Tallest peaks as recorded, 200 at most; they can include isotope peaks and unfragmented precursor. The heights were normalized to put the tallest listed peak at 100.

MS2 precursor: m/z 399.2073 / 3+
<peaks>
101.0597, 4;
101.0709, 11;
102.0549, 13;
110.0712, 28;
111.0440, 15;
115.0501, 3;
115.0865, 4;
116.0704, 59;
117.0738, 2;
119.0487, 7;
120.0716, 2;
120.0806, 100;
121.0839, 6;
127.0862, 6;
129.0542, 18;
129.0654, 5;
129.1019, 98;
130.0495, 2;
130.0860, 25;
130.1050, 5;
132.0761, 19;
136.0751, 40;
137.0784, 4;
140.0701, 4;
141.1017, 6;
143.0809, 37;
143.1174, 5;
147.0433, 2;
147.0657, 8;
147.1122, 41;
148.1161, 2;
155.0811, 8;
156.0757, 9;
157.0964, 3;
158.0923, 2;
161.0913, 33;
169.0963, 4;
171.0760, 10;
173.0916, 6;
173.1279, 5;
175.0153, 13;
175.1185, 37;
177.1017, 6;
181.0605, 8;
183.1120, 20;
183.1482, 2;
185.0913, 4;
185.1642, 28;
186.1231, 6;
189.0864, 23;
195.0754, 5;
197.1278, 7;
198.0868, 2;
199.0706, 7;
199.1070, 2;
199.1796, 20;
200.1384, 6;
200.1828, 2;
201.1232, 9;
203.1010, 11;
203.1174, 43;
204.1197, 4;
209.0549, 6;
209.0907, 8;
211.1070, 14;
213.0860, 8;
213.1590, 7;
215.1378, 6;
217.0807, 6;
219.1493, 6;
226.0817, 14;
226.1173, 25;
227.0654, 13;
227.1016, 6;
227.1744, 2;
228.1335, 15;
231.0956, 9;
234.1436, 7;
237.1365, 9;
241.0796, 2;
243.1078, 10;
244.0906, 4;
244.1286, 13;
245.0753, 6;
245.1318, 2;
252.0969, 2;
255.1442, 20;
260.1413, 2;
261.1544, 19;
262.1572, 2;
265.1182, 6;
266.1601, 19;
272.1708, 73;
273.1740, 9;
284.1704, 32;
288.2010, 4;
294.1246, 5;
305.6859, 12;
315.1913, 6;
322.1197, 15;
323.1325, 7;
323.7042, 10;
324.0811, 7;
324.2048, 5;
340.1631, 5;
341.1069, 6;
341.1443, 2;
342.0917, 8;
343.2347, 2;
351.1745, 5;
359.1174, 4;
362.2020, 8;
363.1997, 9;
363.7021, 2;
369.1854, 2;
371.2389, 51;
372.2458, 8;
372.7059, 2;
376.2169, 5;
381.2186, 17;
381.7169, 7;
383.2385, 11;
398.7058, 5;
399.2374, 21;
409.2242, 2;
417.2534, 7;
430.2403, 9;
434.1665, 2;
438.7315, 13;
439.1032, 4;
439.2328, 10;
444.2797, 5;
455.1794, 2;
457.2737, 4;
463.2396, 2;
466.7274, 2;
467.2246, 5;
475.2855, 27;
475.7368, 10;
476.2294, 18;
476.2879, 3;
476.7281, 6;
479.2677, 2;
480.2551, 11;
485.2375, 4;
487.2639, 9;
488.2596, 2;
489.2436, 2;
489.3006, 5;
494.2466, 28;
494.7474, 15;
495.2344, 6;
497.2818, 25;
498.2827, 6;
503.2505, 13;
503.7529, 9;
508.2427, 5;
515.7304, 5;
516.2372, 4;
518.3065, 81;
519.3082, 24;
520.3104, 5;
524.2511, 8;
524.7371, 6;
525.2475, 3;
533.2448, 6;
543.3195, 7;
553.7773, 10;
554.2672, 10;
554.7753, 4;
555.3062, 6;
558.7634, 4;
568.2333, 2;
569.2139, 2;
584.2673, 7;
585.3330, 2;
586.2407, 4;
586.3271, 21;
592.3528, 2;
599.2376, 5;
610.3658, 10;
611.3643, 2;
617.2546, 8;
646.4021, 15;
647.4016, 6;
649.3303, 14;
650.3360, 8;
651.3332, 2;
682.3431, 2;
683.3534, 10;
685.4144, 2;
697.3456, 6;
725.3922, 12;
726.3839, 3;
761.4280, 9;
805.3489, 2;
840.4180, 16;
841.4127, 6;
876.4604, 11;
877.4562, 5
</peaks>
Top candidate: LNQDDLNVHK
P(correct): 99%
Calculated mass: 1194.5993 Da | Intensity explained: 21% | Protein: Tetratricopeptide-like helical domain-containing protein (DDB_G0275075, Q869X1) | Location: 252-261 | Protein's organism: Dictyostelium discoideum | Order not fixed by the main ion series: L1-N2
Annotation: {"129.1019": "y1-H2O", "147.1122": "y1", "284.1704": "y2", "110.0712": "imm H", "130.0860": "y1-NH3", "497.2818": "y4", "266.1601": "y2-H2O", "476.2294": "y8-NH3(2+)", "840.4180": "y7", "228.1335": "b2", "211.1070": "b2-NH3", "725.3922": "y6", "305.6859": "y5(2+)", "101.0709": "imm Q", "383.2385": "y3", "480.2551": "y4-NH3", "475.7368": "y8-H2O(2+)", "610.3658": "y5", "363.1997": "y6(2+)", "533.2448": "y9-NH3(2+)", "200.1384": "a2", "498.2827": "y4 13C", "476.7281": "y8-NH3(2+) 13C", "130.1050": "y1-H2O 13C", "586.2407": "b5", "525.2475": "b9(2+)", "568.2333": "b5-H2O", "569.2139": "b5-NH3", "611.3643": "y5 13C", "363.7021": "y6(2+) 13C", "479.2677": "y4-H2O", "148.1161": "y1 13C"}

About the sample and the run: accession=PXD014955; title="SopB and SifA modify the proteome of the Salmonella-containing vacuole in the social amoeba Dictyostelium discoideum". Organisms in this study: Dictyostelium discoideum and Salmonella enterica subsp. enterica serovar Typhimurium str. 14028S. Sample details: fraction: gel slice 4. The sample was digested using trypsin. Setup: Q Exactive, HCD.